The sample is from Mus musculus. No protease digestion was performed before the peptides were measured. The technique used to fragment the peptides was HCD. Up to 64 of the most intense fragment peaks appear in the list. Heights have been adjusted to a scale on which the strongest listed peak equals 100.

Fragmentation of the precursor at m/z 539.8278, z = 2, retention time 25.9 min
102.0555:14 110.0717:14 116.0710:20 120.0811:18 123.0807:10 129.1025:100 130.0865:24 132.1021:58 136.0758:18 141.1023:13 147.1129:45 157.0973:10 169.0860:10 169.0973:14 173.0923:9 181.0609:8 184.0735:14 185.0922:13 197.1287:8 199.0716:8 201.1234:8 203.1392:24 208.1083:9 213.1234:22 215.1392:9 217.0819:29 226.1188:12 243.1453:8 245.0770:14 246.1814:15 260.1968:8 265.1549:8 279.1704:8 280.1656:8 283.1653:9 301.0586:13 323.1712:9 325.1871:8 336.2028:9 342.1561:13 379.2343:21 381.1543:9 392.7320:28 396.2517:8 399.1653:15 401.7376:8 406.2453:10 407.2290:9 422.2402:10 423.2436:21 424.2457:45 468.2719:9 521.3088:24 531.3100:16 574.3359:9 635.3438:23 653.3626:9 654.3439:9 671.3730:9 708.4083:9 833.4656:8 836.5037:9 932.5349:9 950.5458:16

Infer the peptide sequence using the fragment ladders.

With m/z 539.8278 and charge 2+, the precursor has a neutral mass of 1077.641 Da.

Start at 19.018 (water plus a proton) and follow the y series from the C-terminus:
y1 147.1129: +128.0951 = K
y2 246.1814: +99.0685 = V
y 708.4083: +462.2269 = a gap, not read here
y 836.5037: +128.0954 = K
y 950.5458: +114.0421 = N
What is left from the last y ion to MH+: 128.10 = K

For the b series, read from the N-terminus and start from a proton (1.007):
b2 243.1453: +242.1380 = a gap that may be E + L/I, or K + N (this step gives no order)
b 833.4656: +590.3203 = a gap, not read here
b 932.5349: +99.0693 = V
How far from the last b ion to MH+ minus water? 128.10 = K

Result: KNK[462.2269 Da]VK, incomplete where a mass is shown.

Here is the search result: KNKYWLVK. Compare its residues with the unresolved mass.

462.2269 = YWL (calculated 462.227)
Its calculated mass is 1077.634 Da, and the precursor gives 1077.641.

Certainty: high, 99%
Labelled peaks: 129.1025 (y1-18), 130.0865 (y1-17), 136.0758 (Imm-Y), 147.1129 (y1), 226.1188 (b2-17), 243.1453 (b2), 246.1814 (y2), 531.3100 (parent-17^2), 708.4083 (y5), 833.4656 (b6), 836.5037 (y6), 932.5349 (b7), 950.5458 (y7)